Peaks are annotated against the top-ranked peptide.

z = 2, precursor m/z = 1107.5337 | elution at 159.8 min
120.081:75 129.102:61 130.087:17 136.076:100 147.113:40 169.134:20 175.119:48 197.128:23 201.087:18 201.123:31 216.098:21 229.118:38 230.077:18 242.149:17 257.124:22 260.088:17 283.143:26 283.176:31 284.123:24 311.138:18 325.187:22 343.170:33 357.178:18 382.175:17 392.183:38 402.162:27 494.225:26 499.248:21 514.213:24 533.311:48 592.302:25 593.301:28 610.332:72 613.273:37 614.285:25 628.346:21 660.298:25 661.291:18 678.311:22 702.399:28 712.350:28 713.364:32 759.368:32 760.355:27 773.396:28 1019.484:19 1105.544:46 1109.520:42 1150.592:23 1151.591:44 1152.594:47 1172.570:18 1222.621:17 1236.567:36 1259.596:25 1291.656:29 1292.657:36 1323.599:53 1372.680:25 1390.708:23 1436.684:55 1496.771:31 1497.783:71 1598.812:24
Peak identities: -
Best match: no peptide assigned

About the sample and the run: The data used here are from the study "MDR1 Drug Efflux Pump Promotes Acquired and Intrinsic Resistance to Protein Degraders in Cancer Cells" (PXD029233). Material from Homo sapiens was analysed. The sample was digested using trypsin. Fragmented using HCD.